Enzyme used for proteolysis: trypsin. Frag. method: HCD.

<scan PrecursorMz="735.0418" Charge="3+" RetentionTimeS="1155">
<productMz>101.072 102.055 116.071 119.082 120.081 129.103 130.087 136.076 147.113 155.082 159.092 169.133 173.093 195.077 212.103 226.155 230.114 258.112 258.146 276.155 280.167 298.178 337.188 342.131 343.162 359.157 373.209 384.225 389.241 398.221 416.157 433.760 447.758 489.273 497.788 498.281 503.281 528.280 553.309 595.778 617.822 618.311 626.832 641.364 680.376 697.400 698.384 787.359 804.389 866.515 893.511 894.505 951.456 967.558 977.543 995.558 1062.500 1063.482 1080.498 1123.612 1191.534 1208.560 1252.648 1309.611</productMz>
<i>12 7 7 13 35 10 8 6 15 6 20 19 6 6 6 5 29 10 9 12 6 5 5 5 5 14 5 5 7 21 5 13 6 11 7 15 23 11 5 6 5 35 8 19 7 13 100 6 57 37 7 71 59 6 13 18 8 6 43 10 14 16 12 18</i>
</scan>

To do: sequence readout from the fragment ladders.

At charge 3+, a precursor m/z of 735.0418 gives a neutral mass of 2202.104 Da.

y ions in order from the C-terminus, measured from water plus a proton (19.018):
y1 147.113: +128.095 = K
y2 276.155: +129.042 = E
y3 389.241: +113.086 = L/I
y4 503.281: +114.040 = N
y5 618.311: +115.030 = D
y6 804.389: +186.078 = W
y7 951.456: +147.067 = F
y8 1080.498: +129.042 = E
y9 1208.560: +128.062 = Q
y10 1309.611: +101.051 = T
Whole peptide (MH+) minus the last y ion: 893.50 = an unresolved gap

b-ion series, N-terminus onward, starting at 1.007 (a proton):
b(n) 528.280: +527.273 = an unresolved gap
b(n) 641.364: +113.084 = L/I
b(n) 698.384: +57.020 = G
b(n) 894.505: +196.121 = a gap that fits P + V (order open)
b(n) 995.558: +101.053 = T
b(n) 1123.612: +128.054 = Q
b(n) 1252.648: +129.036 = E

Combined: [527.273]LG[196.121]TQEFWDNLEK. These steps give only the mass of each gap. L is written for L/I.

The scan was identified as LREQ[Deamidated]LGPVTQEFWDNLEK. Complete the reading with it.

527.273: LREQ[Deamidated], 527.270 by calculation
196.121: PV, 196.121 by calculation
Its calculated mass is 2202.096 Da, and the precursor gives 2202.104.

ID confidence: very strong
Annotated peaks:
101.072  Q immonium
102.055  E immonium
120.081  F immonium
129.103  y1-H2O
130.087  y1-NH3
147.113  y1
155.082  internal-GP
159.092  W immonium
212.103  internal-TQ-H2O
230.114  internal-TQ
258.146  y2-H2O
276.155  y2
280.167  internal-PVT-H2O
298.178  internal-PVT
343.162  internal-DNL
359.157  internal-TQE
389.241  y3
398.221  b7^2
416.157  internal-WDN
447.758  b8^2
489.273  b9-H2O^2
498.281  b9^2
503.281  y4
528.280  b4
553.309  b10-H2O^2
595.778  y9-H2O^2
617.822  b11-H2O^2
618.311  y5
626.832  b11^2
641.364  b5
680.376  b6-H2O
698.384  b6
787.359  y6-NH3
804.389  y6
866.515  a8
894.505  b8
951.456  y7
967.558  a9
977.543  b9-H2O
995.558  b9
1062.500  y8-H2O
1063.482  y8-NH3
1080.498  y8
1123.612  b10
1191.534  y9-NH3
1208.560  y9
1252.648  b11
1309.611  y10